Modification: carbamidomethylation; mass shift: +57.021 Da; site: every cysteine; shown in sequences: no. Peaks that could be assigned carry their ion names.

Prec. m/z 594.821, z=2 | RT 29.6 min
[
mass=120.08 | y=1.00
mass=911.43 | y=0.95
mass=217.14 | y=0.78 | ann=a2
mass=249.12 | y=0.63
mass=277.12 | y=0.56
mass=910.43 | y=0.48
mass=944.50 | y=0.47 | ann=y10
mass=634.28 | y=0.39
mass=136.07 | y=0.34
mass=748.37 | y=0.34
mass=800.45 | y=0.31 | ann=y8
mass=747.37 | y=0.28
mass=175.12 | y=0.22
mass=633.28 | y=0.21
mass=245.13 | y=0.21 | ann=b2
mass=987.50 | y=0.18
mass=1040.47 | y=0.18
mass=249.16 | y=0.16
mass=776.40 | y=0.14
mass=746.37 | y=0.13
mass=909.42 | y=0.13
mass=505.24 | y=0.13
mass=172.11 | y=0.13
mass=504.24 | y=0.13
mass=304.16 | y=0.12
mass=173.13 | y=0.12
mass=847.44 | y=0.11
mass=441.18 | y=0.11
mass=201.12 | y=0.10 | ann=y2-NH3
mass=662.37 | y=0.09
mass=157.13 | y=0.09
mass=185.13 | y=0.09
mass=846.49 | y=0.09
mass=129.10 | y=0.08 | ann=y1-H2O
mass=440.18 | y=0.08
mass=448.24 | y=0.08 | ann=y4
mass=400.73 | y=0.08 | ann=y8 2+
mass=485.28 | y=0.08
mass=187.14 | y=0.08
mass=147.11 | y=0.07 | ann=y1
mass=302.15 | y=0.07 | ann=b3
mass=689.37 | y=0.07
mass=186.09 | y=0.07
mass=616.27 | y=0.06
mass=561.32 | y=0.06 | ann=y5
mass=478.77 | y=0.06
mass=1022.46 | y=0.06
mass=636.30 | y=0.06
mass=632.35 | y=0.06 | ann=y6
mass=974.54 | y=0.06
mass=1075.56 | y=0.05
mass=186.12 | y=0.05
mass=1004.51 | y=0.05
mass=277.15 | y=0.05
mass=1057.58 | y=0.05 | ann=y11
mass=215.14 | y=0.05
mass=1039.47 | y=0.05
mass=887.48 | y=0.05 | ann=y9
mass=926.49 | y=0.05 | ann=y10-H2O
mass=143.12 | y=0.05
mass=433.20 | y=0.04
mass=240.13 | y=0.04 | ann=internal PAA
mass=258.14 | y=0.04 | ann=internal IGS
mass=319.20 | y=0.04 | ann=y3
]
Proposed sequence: MIGSPAAIETAK
Chance of being right: 99%
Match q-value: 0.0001; Taxon: Caenorhabditis elegans; Observed mass: 1187.627 Da

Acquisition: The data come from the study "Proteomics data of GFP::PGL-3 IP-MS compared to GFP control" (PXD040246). The analysed material came from Caenorhabditis elegans. Sample details: material: embryos; treatment: heat stress (26 °C); extract: GFP-Trap immunoprecipitation. enzyme=trypsin. Fragmentation by HCD; spectra measured on Orbitrap Exploris 480.